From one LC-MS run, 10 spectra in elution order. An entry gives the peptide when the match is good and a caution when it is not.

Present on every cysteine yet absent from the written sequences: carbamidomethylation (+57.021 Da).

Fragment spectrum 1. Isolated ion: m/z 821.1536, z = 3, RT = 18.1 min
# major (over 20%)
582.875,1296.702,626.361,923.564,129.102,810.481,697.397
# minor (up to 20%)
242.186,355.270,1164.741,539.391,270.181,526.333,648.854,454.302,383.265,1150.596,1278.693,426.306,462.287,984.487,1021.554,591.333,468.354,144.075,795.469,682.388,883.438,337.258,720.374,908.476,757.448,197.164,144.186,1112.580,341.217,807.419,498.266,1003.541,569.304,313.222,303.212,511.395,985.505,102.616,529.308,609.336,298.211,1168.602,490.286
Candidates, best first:
* QAQIEVVPSASALIIKALKEPPR isolated at M+3 (0.55)
Fragment matches: 582.875 -> y10++, 626.361 -> y5, 810.481 -> y7, 355.270 -> int IIK, 1164.741 -> y10, 526.333 -> y9++, 426.306 -> int IIKA, 468.354 -> int LIIK, 498.266 -> y4, 313.222 -> int IKA, 609.336 -> y5-NH3, 298.211 -> int ALI

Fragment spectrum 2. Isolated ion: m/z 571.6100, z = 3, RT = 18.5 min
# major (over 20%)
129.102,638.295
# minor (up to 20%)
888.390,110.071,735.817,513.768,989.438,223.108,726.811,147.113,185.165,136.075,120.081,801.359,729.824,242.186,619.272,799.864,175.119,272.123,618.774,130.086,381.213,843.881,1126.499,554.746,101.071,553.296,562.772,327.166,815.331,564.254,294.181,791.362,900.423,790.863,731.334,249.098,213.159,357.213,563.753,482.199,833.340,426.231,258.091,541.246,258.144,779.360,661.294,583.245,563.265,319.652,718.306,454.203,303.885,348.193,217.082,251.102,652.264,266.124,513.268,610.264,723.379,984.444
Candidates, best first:
* LKTDQHTSYPCSFK isolated at M+1 (0.99)
Fragment matches: 129.102 -> y1-H2O, 638.295 -> y5, 888.390 -> y7, 110.071 -> H immonium, 735.817 -> y12++, 989.438 -> y8, 223.108 -> int SY-CO, 726.811 -> y12-H2O++, 147.113 -> y1, 136.075 -> Y immonium, 120.081 -> F immonium, 801.359 -> y6, 242.186 -> b2, 619.272 -> y10-NH3++, 799.864 -> y13++, 618.774 -> y10-H2O++, 130.086 -> y1-NH3, 381.213 -> y3, 1126.499 -> y9, 554.746 -> y9-H2O++, 101.071 -> Q immonium, 564.254 -> y9++ M+1, 294.181 -> y2, 791.362 -> y13-H2O++ M+1, 790.863 -> y13-H2O++, 563.753 -> y9++, 482.199 -> int TDQH, 258.091 -> int PC, 541.246 -> y4, 319.652 -> y5++, 454.203 -> int QHTS, 217.082 -> int TD, 251.102 -> int SY, 266.124 -> int QH, 723.379 -> b6

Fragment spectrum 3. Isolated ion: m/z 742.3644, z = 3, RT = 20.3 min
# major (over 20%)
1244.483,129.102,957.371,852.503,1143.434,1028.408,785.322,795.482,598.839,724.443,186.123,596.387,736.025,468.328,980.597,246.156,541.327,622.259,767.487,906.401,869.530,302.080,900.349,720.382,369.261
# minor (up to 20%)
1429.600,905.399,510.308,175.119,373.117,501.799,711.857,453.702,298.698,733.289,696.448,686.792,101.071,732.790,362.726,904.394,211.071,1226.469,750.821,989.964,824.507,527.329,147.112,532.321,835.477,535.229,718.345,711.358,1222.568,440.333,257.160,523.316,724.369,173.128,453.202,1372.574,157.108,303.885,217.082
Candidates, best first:
* RLVVQQAGKTDAGDYSCEAR isolated at M+1 (0.99)
Fragment matches: 1244.483 -> y11, 957.371 -> y8, 852.503 -> b8, 1143.434 -> y10, 1028.408 -> y9, 785.322 -> y6, 795.482 -> b7, 598.839 -> b11++, 724.443 -> b6, 186.123 -> int GK, 596.387 -> b5, 736.025 -> parent-H2O+++, 468.328 -> b4, 980.597 -> b9, 246.156 -> y2, 541.327 -> b10++, 622.259 -> y5, 767.487 -> a7, 900.349 -> y7, 720.382 -> b14++, 369.261 -> b3, 1429.600 -> y13, 175.119 -> y1, 298.698 -> b5++, 696.448 -> a6, 686.792 -> y12++, 101.071 -> Q immonium, 362.726 -> b6++, 1226.469 -> y11-H2O, 750.821 -> y14++, 989.964 -> b18++, 824.507 -> a8, 532.321 -> b10-H2O++, 835.477 -> b8-NH3, 535.229 -> y4, 440.333 -> a4, 257.160 -> int AGK, 1372.574 -> y12, 157.108 -> y1-H2O, 217.082 -> int TD

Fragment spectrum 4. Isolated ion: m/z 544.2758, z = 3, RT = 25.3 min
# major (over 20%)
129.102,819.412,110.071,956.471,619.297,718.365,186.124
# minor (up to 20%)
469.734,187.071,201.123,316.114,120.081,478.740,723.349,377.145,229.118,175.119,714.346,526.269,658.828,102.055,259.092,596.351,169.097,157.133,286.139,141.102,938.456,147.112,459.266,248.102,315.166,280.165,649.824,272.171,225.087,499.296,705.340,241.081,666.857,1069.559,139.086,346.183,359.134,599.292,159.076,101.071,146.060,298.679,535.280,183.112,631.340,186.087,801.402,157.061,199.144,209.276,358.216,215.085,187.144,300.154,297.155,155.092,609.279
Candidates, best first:
* GKEGW[Trp->Kynurenin]IHTVCINGR (0.90)
Fragment matches: 819.412 -> y7, 110.071 -> H immonium, 956.471 -> y8, 619.297 -> y5, 718.365 -> y6, 186.124 -> b2, 469.734 -> y8-H2O++, 187.071 -> int EG, 201.123 -> int TV, 478.740 -> y8++, 723.349 -> y12++, 377.145 -> int EGW[Trp->Kynurenin], 175.119 -> y1, 714.346 -> y12-H2O++, 658.828 -> y11++, 102.055 -> E immonium, 169.097 -> b2-NH3, 938.456 -> y8-H2O, 459.266 -> y4, 248.102 -> int GW[Trp->Kynurenin], 315.166 -> b3, 649.824 -> y11-H2O++, 1069.559 -> y9, 346.183 -> y3, 359.134 -> int EGW[Trp->Kynurenin]-H2O, 159.076 -> int EG-CO, 535.280 -> y9++, 183.112 -> int TV-H2O, 801.402 -> y7-H2O, 297.155 -> b3-H2O

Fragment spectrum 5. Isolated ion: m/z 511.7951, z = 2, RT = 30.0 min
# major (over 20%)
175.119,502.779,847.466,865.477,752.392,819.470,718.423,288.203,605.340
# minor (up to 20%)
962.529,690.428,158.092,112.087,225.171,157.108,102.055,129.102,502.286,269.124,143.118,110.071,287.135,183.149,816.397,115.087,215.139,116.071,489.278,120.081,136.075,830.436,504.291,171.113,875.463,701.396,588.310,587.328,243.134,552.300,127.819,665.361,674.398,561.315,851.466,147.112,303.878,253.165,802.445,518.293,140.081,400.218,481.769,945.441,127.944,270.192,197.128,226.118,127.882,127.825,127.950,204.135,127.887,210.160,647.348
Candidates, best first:
* RLSFTLER isolated at M+1 (0.99)
Fragment matches: 175.119 -> y1, 502.779 -> parent-NH3++, 847.466 -> b7, 865.477 -> y7, 752.392 -> y6, 819.470 -> a7, 718.423 -> b6, 605.340 -> b5, 690.428 -> a6, 158.092 -> y1-NH3, 112.087 -> R-NH3 immonium, 157.108 -> y1-H2O, 102.055 -> E immonium, 502.286 -> parent-H2O++, 287.135 -> y2-NH3, 215.139 -> int TL, 120.081 -> F immonium, 830.436 -> b7-NH3, 504.291 -> b4, 701.396 -> b6-NH3, 588.310 -> b5-NH3, 587.328 -> b5-H2O, 243.134 -> int LE, 665.361 -> y5, 253.165 -> b2-NH3, 518.293 -> y4, 400.218 -> y3-NH3, 270.192 -> b2, 197.128 -> int TL-H2O, 647.348 -> y5-H2O

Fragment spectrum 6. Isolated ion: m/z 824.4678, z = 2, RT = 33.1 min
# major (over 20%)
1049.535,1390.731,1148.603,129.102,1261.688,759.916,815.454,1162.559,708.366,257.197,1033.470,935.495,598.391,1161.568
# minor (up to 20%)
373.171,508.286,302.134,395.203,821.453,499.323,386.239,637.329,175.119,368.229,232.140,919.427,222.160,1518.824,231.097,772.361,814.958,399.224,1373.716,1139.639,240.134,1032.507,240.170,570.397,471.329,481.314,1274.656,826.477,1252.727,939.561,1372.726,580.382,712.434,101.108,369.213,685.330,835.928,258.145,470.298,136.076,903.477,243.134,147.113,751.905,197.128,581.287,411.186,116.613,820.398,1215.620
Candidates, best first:
* KKELVNNLAEIYGR isolated at M+1 (0.99)
Fragment matches: 1049.535 -> y9, 1390.731 -> y12, 1148.603 -> y10, 1261.688 -> y11, 759.916 -> y13++, 815.454 -> parent-NH3++, 708.366 -> y6, 257.197 -> b2, 935.495 -> y8, 598.391 -> b5, 508.286 -> y4, 395.203 -> y3, 821.453 -> y7, 499.323 -> b4, 386.239 -> b3, 637.329 -> y5, 175.119 -> y1, 368.229 -> b3-H2O, 232.140 -> y2, 1518.824 -> y13, 814.958 -> parent-H2O++, 1373.716 -> y12-NH3, 1139.639 -> b10, 240.134 -> int KE-H2O, 1032.507 -> y9-NH3, 240.170 -> b2-NH3, 570.397 -> a5, 471.329 -> a4, 481.314 -> b4-H2O, 826.477 -> b7, 1252.727 -> b11, 939.561 -> b8, 1372.726 -> y12-H2O, 580.382 -> b5-H2O, 712.434 -> b6, 101.108 -> a1, 369.213 -> b3-NH3, 258.145 -> int KE, 470.298 -> int KELV, 136.076 -> Y immonium, 243.134 -> int EL

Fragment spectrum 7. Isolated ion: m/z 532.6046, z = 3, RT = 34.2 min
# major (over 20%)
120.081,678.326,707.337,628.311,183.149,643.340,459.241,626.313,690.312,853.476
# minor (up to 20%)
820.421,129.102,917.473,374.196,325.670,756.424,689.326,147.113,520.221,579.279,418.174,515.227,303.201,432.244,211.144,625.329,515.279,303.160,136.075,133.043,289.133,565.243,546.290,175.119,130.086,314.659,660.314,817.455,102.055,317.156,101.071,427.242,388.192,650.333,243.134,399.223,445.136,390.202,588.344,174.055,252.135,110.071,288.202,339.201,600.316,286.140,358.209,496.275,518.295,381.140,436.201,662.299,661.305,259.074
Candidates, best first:
* CKELFPIQM[Oxidation]EGVK isolated at M+1 (0.98)
Fragment matches: 120.081 -> F immonium, 678.326 -> b5, 707.337 -> y6, 183.149 -> int PI-CO, 643.340 -> y6-CH4SO, 459.241 -> y8++, 690.312 -> y6-NH3, 853.476 -> y8-CH4SO, 820.421 -> y7, 129.102 -> y1-H2O, 917.473 -> y8, 756.424 -> y7-CH4SO, 689.326 -> y6-H2O, 147.113 -> y1, 579.279 -> y5, 418.174 -> b3, 303.201 -> y3, 432.244 -> y4, 211.144 -> int PI, 515.279 -> y5-CH4SO, 133.043 -> a1, 289.133 -> b2, 130.086 -> y1-NH3, 660.314 -> b5-H2O, 102.055 -> E immonium, 101.071 -> Q immonium, 427.242 -> y8-CH4SO++, 388.192 -> b6++, 650.333 -> a5, 243.134 -> int EL, 390.202 -> int ELF, 339.201 -> int PIQ, 286.140 -> int EGV, 358.209 -> int LFP, 518.295 -> int KELF, 661.305 -> b5-NH3

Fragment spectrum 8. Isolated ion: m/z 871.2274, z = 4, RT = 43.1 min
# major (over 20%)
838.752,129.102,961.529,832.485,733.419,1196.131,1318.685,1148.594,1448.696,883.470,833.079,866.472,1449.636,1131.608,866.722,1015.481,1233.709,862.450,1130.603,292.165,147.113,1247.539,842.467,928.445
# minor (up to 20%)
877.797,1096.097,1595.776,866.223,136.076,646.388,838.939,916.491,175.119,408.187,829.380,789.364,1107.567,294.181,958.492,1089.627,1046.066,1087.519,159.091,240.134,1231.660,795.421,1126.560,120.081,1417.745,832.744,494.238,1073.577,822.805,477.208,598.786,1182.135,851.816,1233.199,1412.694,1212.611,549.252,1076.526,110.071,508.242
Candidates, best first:
* RSPGTSGEGVSPVITVRPVNVTAEKEVSTGTVLR isolated at M+2 (0.90)
Fragment matches: 961.529 -> y9, 832.485 -> y8, 733.419 -> y7, 1196.131 -> b24++, 883.470 -> b26+++, 866.472 -> parent-NH3++++, 1131.608 -> b23++, 866.722 -> parent-NH3++++ M+1, 1015.481 -> b11, 1233.709 -> y23++ M+1, 928.445 -> b10, 1096.097 -> b22++, 866.223 -> parent-H2O++++, 646.388 -> y6, 916.491 -> b27+++, 175.119 -> y1, 829.380 -> b9, 1089.627 -> y10, 1417.745 -> b28++, 1233.199 -> y23++, 508.242 -> b11++

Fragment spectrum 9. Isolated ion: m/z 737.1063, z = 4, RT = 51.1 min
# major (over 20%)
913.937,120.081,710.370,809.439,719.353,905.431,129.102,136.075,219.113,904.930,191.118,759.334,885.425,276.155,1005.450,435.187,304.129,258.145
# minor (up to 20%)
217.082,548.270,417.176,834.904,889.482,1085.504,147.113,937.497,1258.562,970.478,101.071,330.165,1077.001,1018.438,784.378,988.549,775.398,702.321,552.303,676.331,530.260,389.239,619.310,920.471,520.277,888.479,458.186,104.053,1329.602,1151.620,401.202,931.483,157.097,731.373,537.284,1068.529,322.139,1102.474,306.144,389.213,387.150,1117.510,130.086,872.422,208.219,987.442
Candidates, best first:
* FASEIAGVDDLGTTGRGNDMQVGTYIEK isolated at M+1 (0.99)
Fragment matches: 913.937 -> y17++, 120.081 -> F immonium, 710.370 -> y6, 809.439 -> y7, 905.431 -> y17-NH3++, 129.102 -> y1-H2O, 136.075 -> Y immonium, 219.113 -> b2, 904.930 -> y17-H2O++, 191.118 -> a2, 885.425 -> y16++, 276.155 -> y2, 1005.450 -> b10, 435.187 -> b4, 304.129 -> int GTY-H2O, 258.145 -> y2-H2O, 217.082 -> int SE, 548.270 -> b5, 417.176 -> b4-H2O, 834.904 -> y15++, 1085.504 -> y20++, 147.113 -> y1, 937.497 -> y8, 970.478 -> y18++, 101.071 -> Q immonium, 330.165 -> int SEI, 1077.001 -> y20-NH3++, 784.378 -> y14++, 775.398 -> b8, 552.303 -> y4, 676.331 -> b7, 530.260 -> b5-H2O, 389.239 -> y3, 619.310 -> b6, 920.471 -> y8-NH3, 520.277 -> a5, 104.053 -> M immonium, 401.202 -> int ASEI, 157.097 -> int GV, 1068.529 -> y9, 322.139 -> int GTY, 306.144 -> b3, 387.150 -> int GVDD, 130.086 -> y1-NH3, 987.442 -> b10-H2O

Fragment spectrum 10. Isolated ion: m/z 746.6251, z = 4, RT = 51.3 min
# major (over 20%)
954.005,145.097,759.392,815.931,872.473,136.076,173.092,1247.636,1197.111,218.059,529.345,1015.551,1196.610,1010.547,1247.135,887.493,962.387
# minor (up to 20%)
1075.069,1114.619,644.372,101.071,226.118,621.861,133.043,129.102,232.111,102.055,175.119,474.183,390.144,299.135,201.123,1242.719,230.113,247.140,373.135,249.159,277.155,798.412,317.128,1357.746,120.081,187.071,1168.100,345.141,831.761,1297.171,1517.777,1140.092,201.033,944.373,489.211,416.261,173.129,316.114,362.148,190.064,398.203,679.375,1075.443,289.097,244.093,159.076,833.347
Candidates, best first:
* TAGCVTGGEEIYLLCDKVQKDDIQIR isolated at M+2 (0.99)
Fragment matches: 954.005 -> y15++, 145.097 -> a2, 759.392 -> y6, 815.931 -> y13++, 872.473 -> y14++, 136.076 -> Y immonium, 173.092 -> b2, 1247.636 -> y21++ M+1, 1197.111 -> y20++ M+1, 218.059 -> int GC, 529.345 -> y4, 1015.551 -> y8, 1196.610 -> y20++, 1010.547 -> y16++, 1247.135 -> y21++, 887.493 -> y7, 962.387 -> b10, 1075.069 -> y17++, 1114.619 -> y9, 644.372 -> y5, 101.071 -> Q immonium, 621.861 -> y10++, 133.043 -> C(cam) immonium, 102.055 -> E immonium, 175.119 -> y1, 390.144 -> b4, 201.123 -> int VT, 1242.719 -> y10, 230.113 -> b3, 373.135 -> int GGEE, 249.159 -> int IY-CO, 277.155 -> int IY, 317.128 -> int GCV, 1357.746 -> y11, 187.071 -> int GE, 1168.100 -> y19++, 345.141 -> int TGGE, 831.761 -> y21+++, 1517.777 -> y12, 944.373 -> b10-H2O, 489.211 -> b5, 416.261 -> y3, 173.129 -> int VT-CO, 316.114 -> int GEE, 362.148 -> a4, 190.064 -> int GC-CO, 679.375 -> y11++, 289.097 -> int AGC, 244.093 -> int GGE, 159.076 -> int TG, 833.347 -> b9

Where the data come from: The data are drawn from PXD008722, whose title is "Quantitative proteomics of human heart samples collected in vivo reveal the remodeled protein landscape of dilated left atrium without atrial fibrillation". Species: Homo sapiens. Conditions of this sample: material: right atrium biopsy; clinical group: mitral valve regurgitation; fraction: 12. Enzymatic digestion was performed using trypsin. Acquired on Q Exactive with HCD.